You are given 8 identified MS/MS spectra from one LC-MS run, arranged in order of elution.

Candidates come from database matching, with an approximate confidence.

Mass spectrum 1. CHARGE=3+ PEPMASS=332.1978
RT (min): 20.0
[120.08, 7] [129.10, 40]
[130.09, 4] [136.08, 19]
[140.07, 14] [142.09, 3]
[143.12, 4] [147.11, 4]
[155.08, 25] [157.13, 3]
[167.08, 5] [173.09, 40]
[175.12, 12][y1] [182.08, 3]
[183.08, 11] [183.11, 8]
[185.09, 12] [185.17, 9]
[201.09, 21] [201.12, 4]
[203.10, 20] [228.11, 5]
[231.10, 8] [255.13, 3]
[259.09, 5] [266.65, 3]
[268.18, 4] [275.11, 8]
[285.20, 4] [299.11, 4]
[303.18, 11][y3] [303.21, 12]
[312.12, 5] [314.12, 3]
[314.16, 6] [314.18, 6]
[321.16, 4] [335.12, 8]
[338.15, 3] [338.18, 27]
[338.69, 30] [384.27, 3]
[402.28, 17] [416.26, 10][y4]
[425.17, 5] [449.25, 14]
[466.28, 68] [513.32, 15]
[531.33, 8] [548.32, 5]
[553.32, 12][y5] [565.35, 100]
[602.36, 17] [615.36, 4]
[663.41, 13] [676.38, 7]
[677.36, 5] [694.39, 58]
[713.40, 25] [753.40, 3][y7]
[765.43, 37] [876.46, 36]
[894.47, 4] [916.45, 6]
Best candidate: KIAEHIAGR (0.85); or RIATSKRY (0.10)
Mods: none | Precursor mass error: -0.4 ppm | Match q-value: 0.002

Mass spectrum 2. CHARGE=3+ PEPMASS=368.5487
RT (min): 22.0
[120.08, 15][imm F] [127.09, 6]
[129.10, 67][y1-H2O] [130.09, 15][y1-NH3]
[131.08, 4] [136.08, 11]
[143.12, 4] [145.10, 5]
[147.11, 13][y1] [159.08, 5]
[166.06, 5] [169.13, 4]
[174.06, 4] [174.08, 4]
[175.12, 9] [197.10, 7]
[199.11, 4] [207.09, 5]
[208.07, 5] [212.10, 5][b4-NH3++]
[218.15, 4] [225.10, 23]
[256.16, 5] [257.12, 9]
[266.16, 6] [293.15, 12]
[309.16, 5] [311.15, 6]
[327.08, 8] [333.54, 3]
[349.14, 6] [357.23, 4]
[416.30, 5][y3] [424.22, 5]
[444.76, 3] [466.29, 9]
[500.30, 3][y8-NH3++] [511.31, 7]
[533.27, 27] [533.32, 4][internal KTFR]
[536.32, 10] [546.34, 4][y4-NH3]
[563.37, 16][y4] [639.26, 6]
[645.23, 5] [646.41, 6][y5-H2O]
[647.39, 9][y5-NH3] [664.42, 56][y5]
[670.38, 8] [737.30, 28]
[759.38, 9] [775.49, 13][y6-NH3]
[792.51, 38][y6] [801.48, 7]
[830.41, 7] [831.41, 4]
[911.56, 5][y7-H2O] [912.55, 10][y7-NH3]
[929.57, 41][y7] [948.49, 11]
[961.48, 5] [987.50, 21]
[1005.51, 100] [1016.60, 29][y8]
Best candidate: SSHKTFRIK (0.99)
Mods: none | Precursor mass error: -0.4 ppm | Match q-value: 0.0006

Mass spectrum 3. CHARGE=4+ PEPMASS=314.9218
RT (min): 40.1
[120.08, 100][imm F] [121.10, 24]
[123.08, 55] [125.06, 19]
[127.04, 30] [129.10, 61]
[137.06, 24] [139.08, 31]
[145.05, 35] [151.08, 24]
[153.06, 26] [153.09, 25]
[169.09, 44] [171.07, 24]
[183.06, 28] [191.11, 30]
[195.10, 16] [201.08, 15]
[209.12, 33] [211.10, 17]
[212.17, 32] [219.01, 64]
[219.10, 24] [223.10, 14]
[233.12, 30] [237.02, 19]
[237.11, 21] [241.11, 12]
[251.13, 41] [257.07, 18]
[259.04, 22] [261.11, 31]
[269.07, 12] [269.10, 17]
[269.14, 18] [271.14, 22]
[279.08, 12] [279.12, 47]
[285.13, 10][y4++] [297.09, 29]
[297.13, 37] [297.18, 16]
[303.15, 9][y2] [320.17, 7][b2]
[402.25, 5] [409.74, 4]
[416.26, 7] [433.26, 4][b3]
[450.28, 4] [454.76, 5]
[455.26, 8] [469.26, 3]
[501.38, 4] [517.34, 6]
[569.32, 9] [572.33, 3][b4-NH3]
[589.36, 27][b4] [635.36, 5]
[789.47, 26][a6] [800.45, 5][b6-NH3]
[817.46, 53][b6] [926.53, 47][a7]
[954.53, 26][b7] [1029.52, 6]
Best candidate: RYLRVEHHF (0.99)
Mods: none | Precursor mass error: +0.5 ppm | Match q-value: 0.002

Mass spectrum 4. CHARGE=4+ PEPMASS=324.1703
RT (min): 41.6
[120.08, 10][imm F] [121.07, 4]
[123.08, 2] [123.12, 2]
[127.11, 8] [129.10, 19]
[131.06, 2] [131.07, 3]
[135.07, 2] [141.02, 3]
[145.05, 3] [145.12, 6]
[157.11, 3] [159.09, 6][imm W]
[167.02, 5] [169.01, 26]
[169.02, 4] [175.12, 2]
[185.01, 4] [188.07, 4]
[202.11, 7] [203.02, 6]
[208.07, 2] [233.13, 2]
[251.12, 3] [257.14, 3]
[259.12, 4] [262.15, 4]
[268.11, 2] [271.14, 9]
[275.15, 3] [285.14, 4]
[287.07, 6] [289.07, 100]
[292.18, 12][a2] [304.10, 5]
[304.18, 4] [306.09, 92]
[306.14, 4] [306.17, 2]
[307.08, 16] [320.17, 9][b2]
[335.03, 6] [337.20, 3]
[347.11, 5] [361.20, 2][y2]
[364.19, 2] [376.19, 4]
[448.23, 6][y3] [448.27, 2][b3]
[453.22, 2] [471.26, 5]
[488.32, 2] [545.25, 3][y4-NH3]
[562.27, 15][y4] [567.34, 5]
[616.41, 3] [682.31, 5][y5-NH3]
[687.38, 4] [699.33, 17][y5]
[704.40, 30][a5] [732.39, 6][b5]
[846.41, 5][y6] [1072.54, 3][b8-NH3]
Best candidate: RYKFHNSRW (0.99)
Mods: none | Precursor mass error: -0.4 ppm | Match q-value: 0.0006

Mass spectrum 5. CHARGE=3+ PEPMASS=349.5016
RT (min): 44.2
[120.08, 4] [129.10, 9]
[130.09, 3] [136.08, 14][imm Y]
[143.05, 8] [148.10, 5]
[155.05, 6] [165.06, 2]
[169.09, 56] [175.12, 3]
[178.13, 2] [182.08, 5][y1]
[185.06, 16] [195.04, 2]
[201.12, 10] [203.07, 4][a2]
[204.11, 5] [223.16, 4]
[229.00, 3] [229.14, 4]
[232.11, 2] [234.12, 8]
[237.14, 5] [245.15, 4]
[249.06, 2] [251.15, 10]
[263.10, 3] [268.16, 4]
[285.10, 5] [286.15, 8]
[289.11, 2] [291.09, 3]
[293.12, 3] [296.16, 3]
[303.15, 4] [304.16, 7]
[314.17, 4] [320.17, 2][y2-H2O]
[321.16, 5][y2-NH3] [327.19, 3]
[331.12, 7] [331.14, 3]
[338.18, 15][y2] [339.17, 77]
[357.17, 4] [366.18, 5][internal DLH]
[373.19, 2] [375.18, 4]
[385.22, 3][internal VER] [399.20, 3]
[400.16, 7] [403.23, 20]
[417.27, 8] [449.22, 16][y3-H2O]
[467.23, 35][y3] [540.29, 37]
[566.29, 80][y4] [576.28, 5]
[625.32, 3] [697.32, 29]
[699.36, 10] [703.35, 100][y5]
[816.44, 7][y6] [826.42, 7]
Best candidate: DDLHVERY (0.99)
Mods: none | Precursor mass error: +0.1 ppm | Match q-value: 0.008

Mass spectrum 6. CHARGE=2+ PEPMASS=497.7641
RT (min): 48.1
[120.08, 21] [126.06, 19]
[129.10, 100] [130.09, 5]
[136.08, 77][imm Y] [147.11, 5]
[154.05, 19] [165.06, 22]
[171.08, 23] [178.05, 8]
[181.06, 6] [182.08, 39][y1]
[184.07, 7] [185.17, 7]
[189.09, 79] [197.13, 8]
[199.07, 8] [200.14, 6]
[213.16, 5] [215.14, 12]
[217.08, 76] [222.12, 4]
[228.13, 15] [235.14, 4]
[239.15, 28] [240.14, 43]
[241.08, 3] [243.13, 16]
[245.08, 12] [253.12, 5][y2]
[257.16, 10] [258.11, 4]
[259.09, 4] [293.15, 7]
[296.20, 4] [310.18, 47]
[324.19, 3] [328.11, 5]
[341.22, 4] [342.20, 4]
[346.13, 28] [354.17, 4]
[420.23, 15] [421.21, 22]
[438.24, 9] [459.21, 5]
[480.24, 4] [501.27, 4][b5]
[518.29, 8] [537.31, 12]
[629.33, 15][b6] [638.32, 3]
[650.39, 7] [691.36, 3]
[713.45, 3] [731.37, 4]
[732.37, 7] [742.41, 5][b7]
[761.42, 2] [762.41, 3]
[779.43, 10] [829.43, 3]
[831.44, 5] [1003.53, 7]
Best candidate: KTAEAQLAY (0.85); or something unlisted (0.15)
Mods: none | Precursor mass error: +0.5 ppm | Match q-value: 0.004
Another precursor seems to contribute: SEELVQKY, 2+, precursor 498.26. Ions: 217.08 b2, 310.18 y2, 346.13 b3, 438.24 y3, 459.21 b4, 537.31 y4, 650.39 y5, 779.43 y6

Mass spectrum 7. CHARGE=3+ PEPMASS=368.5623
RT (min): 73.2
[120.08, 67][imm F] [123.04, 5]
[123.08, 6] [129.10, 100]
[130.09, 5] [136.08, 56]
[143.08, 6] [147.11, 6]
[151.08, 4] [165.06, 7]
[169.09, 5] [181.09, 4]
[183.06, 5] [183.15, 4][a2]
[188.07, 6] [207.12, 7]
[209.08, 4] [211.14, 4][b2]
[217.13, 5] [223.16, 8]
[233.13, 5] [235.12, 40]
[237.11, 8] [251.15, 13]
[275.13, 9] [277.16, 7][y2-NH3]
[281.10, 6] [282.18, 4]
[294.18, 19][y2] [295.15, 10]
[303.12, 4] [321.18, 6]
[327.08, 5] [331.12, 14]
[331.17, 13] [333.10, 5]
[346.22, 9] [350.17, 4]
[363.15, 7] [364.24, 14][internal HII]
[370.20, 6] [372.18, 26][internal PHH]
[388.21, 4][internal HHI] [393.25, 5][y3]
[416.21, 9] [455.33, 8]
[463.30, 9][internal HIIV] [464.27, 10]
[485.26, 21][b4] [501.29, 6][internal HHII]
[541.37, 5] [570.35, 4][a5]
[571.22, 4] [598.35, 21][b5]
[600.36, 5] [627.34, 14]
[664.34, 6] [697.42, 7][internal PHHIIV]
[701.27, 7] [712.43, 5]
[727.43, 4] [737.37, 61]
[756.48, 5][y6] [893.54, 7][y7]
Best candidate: IPHHIIVKF (0.99)
Mods: none | Precursor mass error: -0.1 ppm | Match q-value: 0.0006

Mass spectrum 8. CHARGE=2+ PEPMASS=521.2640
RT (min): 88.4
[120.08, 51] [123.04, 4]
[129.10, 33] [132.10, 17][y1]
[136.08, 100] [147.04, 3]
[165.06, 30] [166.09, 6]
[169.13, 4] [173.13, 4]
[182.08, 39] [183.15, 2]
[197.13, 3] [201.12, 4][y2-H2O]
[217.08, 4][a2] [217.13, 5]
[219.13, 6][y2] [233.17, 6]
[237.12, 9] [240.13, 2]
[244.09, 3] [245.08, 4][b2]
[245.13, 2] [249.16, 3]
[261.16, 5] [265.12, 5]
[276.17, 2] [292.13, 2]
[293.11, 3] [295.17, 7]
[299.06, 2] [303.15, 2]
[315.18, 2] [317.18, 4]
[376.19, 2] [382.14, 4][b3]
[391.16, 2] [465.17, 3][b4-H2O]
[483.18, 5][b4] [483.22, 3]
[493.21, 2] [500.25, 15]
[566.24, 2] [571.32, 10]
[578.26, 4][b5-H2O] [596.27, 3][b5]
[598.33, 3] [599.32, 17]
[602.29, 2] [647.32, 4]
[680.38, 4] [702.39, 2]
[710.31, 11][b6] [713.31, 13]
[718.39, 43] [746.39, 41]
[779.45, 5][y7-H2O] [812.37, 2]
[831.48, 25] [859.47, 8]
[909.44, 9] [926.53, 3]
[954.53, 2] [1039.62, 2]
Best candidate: DEHTINISL (0.90)
Mods: none | Precursor mass error: -0.4 ppm | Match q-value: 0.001

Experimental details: This one is from Homo sapiens. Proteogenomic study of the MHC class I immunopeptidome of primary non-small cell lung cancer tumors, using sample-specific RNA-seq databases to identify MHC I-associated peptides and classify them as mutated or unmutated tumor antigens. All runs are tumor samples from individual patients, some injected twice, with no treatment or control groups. Recorded for this sample: material: lung tumor tissue; clinical group: non-small cell lung carcinoma; extract: MHC class I immunoprecipitation (W6/32), eluted peptides. The peptides were analyzed without enzymatic digestion. Instrument = orbitrap.